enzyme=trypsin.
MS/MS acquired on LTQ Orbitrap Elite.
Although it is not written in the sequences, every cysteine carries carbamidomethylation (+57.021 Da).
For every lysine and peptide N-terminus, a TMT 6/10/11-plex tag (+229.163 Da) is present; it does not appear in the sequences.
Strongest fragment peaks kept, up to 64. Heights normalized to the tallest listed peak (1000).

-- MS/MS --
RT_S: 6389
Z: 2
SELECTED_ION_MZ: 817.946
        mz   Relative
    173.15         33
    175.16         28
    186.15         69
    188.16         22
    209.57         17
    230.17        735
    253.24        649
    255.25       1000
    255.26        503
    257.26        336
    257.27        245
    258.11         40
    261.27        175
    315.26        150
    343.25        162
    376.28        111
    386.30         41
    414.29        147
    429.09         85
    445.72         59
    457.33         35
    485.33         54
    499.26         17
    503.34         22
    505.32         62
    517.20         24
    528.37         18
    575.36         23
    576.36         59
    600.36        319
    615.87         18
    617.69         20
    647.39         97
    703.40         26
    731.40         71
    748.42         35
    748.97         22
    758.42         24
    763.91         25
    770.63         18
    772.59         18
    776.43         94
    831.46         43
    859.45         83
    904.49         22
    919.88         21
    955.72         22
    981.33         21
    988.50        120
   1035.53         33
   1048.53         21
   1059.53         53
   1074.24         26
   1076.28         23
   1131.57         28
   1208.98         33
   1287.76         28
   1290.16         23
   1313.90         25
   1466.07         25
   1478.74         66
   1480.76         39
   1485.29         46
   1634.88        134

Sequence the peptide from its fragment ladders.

Given a precursor m/z of 817.946 and a charge of 2+, the neutral mass equals 1633.877 Da.

y ladder, starting at 19.018 for water plus a proton, read from the C-terminus:
y1 376.28: +357.26 = K(+229.16)
y2 505.32: +129.04 = E
y3 576.36: +71.04 = A
y4 647.39: +71.03 = A
y5 776.43: +129.04 = E
y6 904.49: +128.06 = Q
y7 1035.53: +131.04 = M
Gap between the last y ion and the whole peptide (MH+): 599.35 = a stretch of undetermined residues

b series (read from the N-terminus; start 1.007, a proton):
b1 343.25: +342.24 = L/I with the terminal +229.16
b2 414.29: +71.04 = A
b3 485.33: +71.04 = A
b4 600.36: +115.03 = D
b5 731.40: +131.04 = M
b6 859.45: +128.05 = Q
b7 988.50: +129.05 = E
b8 1059.53: +71.03 = A
The gap from the last b ion to the whole peptide (MH+, less water) is 557.34, which corresponds to a stretch of undetermined residues

Matched to LAADMQEAAEK, 1633.875 Da calc. The steps do not tell L from I, so the letters chosen there are not shown by the ladders.

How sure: 99%
Fragment ions: 230.17 [cleaved tag]; 600.36 [b4]; 343.25 [b1]; 315.26 [a1]; 414.29 [b2]; 1634.88 [parent]; 988.50 [b7]; 376.28 [y1]; 647.39 [y4]; 776.43 [y5]; 859.45 [b6]; 731.40 [b5]; 505.32 [y2]; 576.36 [y3]; 485.33 [b3]; 1059.53 [b8]; 831.46 [a6]; 386.30 [a2]; 258.11 [internal-AAD]; 457.33 [a3]; 1035.53 [y7]; 703.40 [a5]; 758.42 [y5-H2O]; 904.49 [y6]